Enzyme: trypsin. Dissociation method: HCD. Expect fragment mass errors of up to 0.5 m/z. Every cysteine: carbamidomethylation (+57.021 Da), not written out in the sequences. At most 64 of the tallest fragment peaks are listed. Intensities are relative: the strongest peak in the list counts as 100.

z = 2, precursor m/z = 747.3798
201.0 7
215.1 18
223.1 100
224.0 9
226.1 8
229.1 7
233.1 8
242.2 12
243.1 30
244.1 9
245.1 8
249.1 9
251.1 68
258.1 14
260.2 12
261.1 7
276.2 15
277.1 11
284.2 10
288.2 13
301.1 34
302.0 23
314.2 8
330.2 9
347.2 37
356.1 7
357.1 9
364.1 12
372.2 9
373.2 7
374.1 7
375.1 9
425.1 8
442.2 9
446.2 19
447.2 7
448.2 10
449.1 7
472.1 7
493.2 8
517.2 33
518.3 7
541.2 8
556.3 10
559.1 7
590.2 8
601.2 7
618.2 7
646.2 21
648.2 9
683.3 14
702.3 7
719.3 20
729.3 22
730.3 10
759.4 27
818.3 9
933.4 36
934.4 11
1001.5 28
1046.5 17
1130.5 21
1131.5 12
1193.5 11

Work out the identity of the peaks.
276.2 (y2+), 347.2 (y3+), 446.2 (y4+), 517.2 (y5+), 646.2 (y6+), 759.4 (y7+), 1001.5 (y9+), 1130.5 (y10+), 251.1 (b2+), 364.1 (b3+), 493.2 (b4+), 258.1 (y2-H2O+), 330.2 (y3-NH3+), 233.1 (b2-H2O+), 590.2 (b5-NH3+), 223.1 (a2+), 447.2 (y4+ M+1), 518.3 (y5+ M+1), 1131.5 (y10+ M+1)

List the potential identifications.
SYLENQLEAVAEK (very strong)